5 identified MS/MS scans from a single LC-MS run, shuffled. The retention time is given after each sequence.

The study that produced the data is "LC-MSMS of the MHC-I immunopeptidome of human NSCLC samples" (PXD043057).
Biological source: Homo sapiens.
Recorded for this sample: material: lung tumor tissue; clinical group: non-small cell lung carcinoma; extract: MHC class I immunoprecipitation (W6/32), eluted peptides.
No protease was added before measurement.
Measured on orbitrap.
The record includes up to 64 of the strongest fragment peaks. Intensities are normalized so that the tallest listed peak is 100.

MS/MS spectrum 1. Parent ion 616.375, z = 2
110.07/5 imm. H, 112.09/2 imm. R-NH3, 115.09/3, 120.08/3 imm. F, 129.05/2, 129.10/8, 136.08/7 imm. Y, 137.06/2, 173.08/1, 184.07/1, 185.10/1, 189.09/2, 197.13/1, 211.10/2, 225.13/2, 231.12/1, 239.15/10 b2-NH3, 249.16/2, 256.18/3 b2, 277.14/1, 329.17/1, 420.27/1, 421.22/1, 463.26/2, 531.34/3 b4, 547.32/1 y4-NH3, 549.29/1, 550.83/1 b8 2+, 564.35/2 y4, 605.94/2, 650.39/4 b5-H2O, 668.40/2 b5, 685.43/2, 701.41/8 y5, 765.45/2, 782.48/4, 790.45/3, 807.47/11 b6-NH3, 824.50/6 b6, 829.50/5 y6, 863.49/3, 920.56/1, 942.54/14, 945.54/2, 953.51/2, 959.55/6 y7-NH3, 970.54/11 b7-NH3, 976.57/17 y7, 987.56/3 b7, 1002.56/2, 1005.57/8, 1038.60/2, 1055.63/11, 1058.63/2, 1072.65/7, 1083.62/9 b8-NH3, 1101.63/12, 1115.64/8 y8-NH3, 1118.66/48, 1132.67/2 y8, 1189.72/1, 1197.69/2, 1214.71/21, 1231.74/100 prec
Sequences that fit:
1. VRFKHRYLL: 0.99
Retention time: 38.3 min

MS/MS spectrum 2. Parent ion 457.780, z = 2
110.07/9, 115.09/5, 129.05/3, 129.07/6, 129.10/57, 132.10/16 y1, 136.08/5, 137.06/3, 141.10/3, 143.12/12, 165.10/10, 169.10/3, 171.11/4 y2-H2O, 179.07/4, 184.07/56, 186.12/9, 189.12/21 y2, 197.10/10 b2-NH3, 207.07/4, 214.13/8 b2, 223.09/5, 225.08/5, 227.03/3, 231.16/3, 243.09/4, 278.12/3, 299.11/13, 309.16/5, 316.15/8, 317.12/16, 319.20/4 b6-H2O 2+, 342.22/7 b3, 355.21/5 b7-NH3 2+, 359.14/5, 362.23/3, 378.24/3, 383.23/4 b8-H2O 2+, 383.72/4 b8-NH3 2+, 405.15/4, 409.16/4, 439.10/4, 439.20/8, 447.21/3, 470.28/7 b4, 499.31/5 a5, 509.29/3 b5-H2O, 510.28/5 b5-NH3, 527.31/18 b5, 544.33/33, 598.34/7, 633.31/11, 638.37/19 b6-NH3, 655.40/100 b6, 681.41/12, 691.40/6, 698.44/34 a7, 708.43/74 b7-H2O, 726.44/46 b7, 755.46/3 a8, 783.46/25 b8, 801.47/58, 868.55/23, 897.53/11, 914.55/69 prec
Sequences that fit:
1. GRKQGKAGL: 0.99
Retention time: 13.3 min

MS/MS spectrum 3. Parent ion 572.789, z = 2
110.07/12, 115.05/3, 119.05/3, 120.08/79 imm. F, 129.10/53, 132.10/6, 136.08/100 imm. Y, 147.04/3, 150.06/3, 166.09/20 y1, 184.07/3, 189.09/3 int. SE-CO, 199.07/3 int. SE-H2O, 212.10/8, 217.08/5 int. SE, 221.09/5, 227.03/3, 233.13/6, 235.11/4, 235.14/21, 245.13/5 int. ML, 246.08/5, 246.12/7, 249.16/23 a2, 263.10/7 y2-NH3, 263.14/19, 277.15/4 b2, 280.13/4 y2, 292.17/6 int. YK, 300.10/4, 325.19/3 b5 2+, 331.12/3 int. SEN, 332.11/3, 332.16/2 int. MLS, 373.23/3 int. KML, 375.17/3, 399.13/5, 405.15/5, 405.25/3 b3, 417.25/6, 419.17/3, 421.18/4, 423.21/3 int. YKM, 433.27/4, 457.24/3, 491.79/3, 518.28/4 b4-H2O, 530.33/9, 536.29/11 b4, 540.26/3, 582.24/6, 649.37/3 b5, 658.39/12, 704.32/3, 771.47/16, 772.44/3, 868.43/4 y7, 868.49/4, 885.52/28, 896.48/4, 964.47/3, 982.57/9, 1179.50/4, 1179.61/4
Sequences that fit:
1. LYKMLSENF: 0.99
Retention time: 58.3 min

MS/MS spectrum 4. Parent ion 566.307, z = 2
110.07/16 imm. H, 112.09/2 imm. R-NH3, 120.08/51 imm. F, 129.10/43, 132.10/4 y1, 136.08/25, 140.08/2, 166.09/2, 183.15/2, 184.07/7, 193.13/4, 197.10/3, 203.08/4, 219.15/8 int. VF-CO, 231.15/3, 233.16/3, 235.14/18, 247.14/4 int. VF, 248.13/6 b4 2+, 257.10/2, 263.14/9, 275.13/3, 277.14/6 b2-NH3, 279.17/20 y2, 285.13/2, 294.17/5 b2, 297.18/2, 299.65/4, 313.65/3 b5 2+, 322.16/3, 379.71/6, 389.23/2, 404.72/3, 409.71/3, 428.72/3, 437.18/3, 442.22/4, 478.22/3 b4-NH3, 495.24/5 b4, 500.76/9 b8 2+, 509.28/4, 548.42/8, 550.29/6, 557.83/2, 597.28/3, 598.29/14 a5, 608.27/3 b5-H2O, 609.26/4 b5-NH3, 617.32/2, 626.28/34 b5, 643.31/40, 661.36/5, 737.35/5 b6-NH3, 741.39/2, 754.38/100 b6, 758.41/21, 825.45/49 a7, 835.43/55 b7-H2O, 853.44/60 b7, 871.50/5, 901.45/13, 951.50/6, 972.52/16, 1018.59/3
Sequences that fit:
1. HRNSMKVFL: 0.99
Retention time: 44.1 min

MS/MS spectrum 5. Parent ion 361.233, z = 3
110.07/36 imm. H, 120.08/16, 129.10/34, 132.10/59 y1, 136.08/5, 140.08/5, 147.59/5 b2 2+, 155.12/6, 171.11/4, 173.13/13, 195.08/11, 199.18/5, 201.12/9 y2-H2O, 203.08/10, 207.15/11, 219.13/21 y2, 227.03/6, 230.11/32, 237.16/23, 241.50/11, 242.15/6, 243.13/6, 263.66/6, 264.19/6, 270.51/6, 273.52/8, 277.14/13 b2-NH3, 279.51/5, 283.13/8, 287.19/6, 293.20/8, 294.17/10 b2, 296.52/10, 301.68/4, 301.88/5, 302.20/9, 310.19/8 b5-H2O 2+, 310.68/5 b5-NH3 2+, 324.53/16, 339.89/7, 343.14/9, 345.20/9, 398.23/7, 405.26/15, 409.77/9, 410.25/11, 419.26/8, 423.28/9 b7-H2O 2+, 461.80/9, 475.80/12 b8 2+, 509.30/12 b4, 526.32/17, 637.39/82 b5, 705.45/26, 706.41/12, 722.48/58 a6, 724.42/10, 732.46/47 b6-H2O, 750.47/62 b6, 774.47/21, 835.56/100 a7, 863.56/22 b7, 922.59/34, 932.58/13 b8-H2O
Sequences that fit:
1. HRSKKILSL: 0.99
Retention time: 32.6 min